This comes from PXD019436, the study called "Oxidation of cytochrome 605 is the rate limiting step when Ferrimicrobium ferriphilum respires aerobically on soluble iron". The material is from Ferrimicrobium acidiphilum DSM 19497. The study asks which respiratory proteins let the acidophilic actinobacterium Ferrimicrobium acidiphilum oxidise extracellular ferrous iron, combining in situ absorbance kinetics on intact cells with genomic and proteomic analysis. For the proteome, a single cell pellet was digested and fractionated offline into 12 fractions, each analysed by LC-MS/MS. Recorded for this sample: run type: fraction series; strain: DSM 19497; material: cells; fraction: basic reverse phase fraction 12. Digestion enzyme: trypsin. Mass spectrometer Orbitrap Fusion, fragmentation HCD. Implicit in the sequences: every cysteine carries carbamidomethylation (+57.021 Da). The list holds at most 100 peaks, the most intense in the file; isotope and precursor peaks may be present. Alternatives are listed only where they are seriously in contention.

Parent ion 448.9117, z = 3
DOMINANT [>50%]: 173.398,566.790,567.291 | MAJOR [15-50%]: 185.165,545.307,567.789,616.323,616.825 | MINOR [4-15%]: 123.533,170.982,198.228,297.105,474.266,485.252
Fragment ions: a2 (185.165) | y8²⁺ (485.252) | y9²⁺ (566.790) | y9²⁺ iso1 (567.291) | y9²⁺ iso2 (567.789) | y10²⁺ (616.323) | y10²⁺ iso1 (616.825)
Putative IDs:
1. LVYNMARPPQR (probable)
Mods: none
Elemental formula: C59H97N19O15S
Matched intensity: 68%
Bond coverage: 3 of 10
Protein: Phosphodiester glycosidase domain-containing protein (FEAC_01260, A0A0D8FYJ1)
Protein positions: 367-377
Species: Ferrimicrobium acidiphilum
Observed mass: 1343.713 Da